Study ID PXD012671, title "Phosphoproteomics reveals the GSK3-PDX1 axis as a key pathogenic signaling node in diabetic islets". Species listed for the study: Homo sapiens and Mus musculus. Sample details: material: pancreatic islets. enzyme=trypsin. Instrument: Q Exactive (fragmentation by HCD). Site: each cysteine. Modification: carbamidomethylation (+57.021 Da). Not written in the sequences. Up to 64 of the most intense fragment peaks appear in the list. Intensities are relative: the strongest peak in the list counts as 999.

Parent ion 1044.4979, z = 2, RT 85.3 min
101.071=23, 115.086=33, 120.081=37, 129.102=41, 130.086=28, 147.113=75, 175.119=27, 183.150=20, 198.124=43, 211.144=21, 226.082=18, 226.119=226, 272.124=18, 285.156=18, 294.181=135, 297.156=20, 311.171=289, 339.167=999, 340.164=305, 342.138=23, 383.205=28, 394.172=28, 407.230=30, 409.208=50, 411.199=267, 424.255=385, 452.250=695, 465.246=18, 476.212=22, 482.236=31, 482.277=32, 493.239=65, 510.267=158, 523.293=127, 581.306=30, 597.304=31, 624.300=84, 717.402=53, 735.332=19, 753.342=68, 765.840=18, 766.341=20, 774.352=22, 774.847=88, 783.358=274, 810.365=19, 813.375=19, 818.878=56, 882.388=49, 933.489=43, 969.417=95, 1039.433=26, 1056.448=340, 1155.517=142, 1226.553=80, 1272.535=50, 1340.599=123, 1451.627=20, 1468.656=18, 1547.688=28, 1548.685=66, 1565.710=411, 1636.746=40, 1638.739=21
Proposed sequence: [Gln->pyro-Glu]-QNLLAPQNAVSSEETNDFK
How sure: confident, 99%
Calculated monoisotopic mass: 2086.9807 Da
Precursor error: +0.2 ppm
Bonds covered: 16 of 18
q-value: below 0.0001
Taxon: Homo sapiens
Residues the ladder does not order: Q1-N2, T15-N16
What each peak is: 101.071: Q immonium | 120.081: F immonium | 129.102: y1-18 | 130.086: y1-17 | 147.113: y1 | 198.124: int(PQ-28) | 226.082: b2 | 226.119: int(PQ) | 285.156: int(NAV) | 294.181: y2 | 297.156: int(APQ) | 311.171: a3 | 339.167: b3 | 340.164: int(PQN) | 409.208: y3 | 411.199: int(APQN) | 424.255: a4 | 452.250: b4 | 510.267: int(PQNAV) | 523.293: b5 | 624.300: y5 | 735.332: y6-18 | 753.342: y6 | 774.352: y14-18^2 | 774.847: y14-17^2 | 783.358: y14^2 | 810.365: y15-17^2 | 818.878: y15^2 | 882.388: y7 | 969.417: y8 | 1056.448: y9 | 1155.517: y10 | 1226.553: y11 | 1340.599: y12 | 1451.627: y13-17 | 1468.656: y13 | 1547.688: y14-18 | 1548.685: y14-17 | 1565.710: y14 | 1636.746: y15